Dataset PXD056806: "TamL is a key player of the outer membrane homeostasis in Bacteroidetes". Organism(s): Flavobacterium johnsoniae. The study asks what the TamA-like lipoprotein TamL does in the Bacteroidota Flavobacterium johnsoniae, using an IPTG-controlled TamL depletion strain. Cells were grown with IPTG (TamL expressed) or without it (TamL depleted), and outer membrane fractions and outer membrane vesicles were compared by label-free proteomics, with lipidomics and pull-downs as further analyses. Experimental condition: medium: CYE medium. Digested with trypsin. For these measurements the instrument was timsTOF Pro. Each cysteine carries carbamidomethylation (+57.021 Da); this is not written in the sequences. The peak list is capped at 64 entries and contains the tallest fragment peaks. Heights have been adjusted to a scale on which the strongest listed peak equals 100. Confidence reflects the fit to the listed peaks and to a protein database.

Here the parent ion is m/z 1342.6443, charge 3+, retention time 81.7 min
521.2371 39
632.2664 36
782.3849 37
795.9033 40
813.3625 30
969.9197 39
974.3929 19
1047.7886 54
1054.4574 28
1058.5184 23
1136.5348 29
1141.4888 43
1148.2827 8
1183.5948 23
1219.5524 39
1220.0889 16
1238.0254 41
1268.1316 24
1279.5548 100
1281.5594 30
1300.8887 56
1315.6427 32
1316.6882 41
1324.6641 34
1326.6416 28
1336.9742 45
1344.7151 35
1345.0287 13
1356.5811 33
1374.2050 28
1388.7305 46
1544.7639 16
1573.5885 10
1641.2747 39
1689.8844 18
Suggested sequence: LSTDGGLTFPITLASNTPNDGSEFVIVPESIESSTNCR (weak)
Neutral mass: 4024.911 Da
Marked peaks: y14(2+) at 795.9033; y22(2+) at 1219.5524; y11 at 1279.5548; b13 at 1316.6882; prec-17(3+) at 1336.9742; y30(2+) at 1641.2747; b17 at 1689.8844